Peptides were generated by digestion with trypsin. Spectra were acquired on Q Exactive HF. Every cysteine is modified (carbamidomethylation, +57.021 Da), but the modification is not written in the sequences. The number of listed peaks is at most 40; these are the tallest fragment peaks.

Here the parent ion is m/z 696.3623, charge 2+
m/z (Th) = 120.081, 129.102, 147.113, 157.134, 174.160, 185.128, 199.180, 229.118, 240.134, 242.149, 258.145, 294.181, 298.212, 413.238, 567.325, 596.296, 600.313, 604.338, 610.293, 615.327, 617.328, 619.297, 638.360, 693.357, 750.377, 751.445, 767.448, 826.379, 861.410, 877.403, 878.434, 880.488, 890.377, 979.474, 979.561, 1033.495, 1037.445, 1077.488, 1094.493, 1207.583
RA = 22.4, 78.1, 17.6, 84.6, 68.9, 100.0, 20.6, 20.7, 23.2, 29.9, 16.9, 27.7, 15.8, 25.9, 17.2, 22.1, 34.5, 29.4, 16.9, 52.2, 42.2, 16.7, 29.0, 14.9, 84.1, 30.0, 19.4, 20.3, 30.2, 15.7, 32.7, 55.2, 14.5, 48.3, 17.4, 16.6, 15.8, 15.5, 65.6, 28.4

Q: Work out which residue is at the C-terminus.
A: Residue: lysine (K).

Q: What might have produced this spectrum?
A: ALIDTQGGNVEFK (high, 99%)

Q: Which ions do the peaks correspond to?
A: immonium F at 120.081; y1-H2O+ at 129.102; y1+ at 147.113; a2+ at 157.134; b2+ at 185.128; ID internal at 229.118; y2+ at 294.181; b3+ at 298.212; b4+ at 413.238; y6+ at 693.357; y7+ at 750.377; y8-NH3+ at 861.410; y8+ at 878.434; y9+ at 979.474; y10-NH3+ at 1077.488; y11+ at 1207.583

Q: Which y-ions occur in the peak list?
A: y1, y2, y6, y7, y8, y9 and y11.

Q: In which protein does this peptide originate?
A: Peptidase (CYJ91_13780, A0AAP8LV00, Lacticaseibacillus rhamnosus), residues 436 to 448 (not unique: other genes encoding it, 5).

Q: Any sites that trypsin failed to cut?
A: No site was missed.

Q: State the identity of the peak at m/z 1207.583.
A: The peak at m/z 1207.583 is y11+: the last 11 residues (IDTQGGNVEFK), charge 1+.